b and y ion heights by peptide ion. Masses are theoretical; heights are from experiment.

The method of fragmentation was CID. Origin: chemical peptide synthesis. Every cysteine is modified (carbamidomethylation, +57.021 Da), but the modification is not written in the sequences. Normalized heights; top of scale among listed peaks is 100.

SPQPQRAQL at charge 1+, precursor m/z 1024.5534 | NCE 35
313.151 2 b3
331.198 1 y3
410.203 2 b4
487.299 8 y4
538.262 6 b5
615.357 3 y5
694.363 58 b6
712.410 100 y6
765.400 31 b7
840.469 32 y7
893.459 59 b8
937.521 15 y8

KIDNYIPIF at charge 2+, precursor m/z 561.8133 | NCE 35
166.086 5 y1
236.132 1 b4^2
242.186 1 b2
279.170 1 y2
357.213 1 b3
374.205 2 b6^2
376.223 67 y3
422.732 25 b7^2
471.256 2 b4
479.274 15 b8^2
489.307 5 y4
634.320 6 b5
652.370 1 y5
747.404 100 b6
766.413 1 y6
844.456 2 b7
881.440 1 y7
957.540 44 b8
994.524 1 y8

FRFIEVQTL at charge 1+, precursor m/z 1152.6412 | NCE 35
361.208 1 y3
451.245 7 b3
460.277 1 y4
564.329 12 b4
589.319 1 y5
693.372 100 b5
702.403 2 y6
792.440 15 b6
849.472 1 y7
920.499 28 b7
1005.573 7 y8
1021.547 22 b8

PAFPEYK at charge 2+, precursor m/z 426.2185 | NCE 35
147.113 3 y1
169.097 32 b2
268.639 1 y4^2
310.176 100 y2
316.166 26 b3
342.174 3 y5^2
413.218 2 b4
439.219 1 y3
536.271 49 y4
542.261 73 b5
683.340 84 y5
705.324 7 b6
754.377 34 y6

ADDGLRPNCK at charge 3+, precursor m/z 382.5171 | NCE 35
147.113 1 y1
154.075 1 y2^2
187.071 18 b2
211.097 1 y3^2
259.623 2 y4^2
302.098 5 b3
307.143 1 y2
314.656 4 b6^2
337.674 14 y5^2
359.120 1 b4
363.182 1 b7^2
394.216 7 y6^2
421.186 1 y3
422.727 22 y7^2
472.204 2 b5
480.240 100 y8^2
500.219 1 b9^2
518.239 5 y4
537.753 33 y9^2
628.305 1 b6
674.340 1 y5
839.401 1 b8

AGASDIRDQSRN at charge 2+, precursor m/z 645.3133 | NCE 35
200.103 1 b3
287.135 1 b4
289.162 1 y2
336.177 1 b7^2
376.194 2 y3
388.194 22 y6^2
393.691 1 b8^2
402.162 3 b5
444.736 100 y7^2
457.720 1 b9^2
501.236 1 b10^2
502.249 2 y8^2
504.252 35 y4
515.246 2 b6
545.765 1 y9^2
579.286 32 b11^2
581.284 3 y10^2
619.279 11 y5
671.347 5 b7
775.381 1 y6
786.374 47 b8
888.465 1 y7
914.433 3 b9
1001.465 2 b10
1003.492 1 y8

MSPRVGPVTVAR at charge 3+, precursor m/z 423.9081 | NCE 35
173.116 1 y3^2
175.119 1 y1
219.080 10 b2
223.640 1 y4^2
236.620 1 b4^2
246.156 1 y2
273.174 1 y5^2
286.155 1 b5^2
314.665 1 b6^2
316.133 1 b3
321.700 1 y6^2
345.224 2 y3
350.211 1 y7^2
363.192 1 b7^2
399.745 1 y8^2
412.726 4 b8^2
446.272 4 y4
463.250 1 b9^2
472.234 1 b4
477.796 1 y9^2
512.784 1 b10^2
526.322 100 y10^2
545.341 1 y5
548.303 1 b11^2
569.838 23 y11^2
628.324 1 b6
642.393 1 y6
699.415 1 y7
725.376 1 b7
798.483 1 y8
824.445 1 b8
925.492 1 b9

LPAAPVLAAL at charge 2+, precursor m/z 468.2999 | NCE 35
132.102 1 y1
203.139 22 y2
211.144 1 b2
274.176 7 y3
282.181 1 b3
353.218 7 b4
387.260 7 y4
450.271 18 b5
486.329 1 y5
549.340 10 b6
583.381 5 y6
654.419 1 y7
662.424 16 b7
725.456 1 y8
733.461 68 b8
804.498 100 b9
822.508 1 y9